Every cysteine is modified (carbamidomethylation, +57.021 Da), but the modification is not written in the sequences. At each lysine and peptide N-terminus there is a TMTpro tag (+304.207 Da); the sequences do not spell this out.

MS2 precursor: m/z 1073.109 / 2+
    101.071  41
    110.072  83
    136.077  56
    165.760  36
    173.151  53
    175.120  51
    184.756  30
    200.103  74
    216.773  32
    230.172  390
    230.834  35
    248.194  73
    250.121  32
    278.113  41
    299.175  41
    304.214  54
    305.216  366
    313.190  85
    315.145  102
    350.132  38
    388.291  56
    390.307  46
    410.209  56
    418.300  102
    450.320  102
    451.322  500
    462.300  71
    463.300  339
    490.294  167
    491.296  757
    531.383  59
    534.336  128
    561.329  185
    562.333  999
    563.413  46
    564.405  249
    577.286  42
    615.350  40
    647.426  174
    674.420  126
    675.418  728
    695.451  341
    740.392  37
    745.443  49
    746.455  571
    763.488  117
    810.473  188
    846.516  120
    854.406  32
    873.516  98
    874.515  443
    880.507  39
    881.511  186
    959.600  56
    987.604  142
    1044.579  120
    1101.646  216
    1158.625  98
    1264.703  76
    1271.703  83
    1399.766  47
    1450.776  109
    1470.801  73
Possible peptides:
#1 WAIAQLNYADMLK: secure, 99%
Elemental formula: C87[13C]14H159N19[15N]4O25S | Theoretical neutral mass: 2144.1949 Da | Matched intensity: 75% | Bond coverage: 12 of 12 | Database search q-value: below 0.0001 | Source protein: Cytoplasmic dynein 1 heavy chain 1 (Dync1h1, Q9JHU4) | Protein's organism: Mus musculus | Residues the ladder does not order: none
Fragment assignments: 101.071 (imm Q), 136.077 (imm Y), 200.103 (internal-AQ), 250.121 (internal-NY-CO), 278.113 (internal-NY), 305.216 (tag ion), 313.190 (internal-IAQ), 451.322 (y1), 463.300 (a1), 491.296 (b1), 534.336 (a2), 562.333 (b2), 564.405 (y2), 647.426 (a3), 675.418 (b3), 695.451 (y3), 746.455 (b4), 810.473 (y4), 846.516 (a5), 874.515 (b5), 881.511 (y5), 959.600 (a6), 987.604 (b6), 1044.579 (y6), 1101.646 (b7), 1158.625 (y7), 1264.703 (b8), 1271.703 (y8), 1399.766 (y9), 1450.776 (b10), 1470.801 (y10)

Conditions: This sample is of Mus musculus origin. Experimental condition: material: medial prefrontal cortex. The proteins were cleaved with trypsin. Acquired on Orbitrap Fusion Lumos.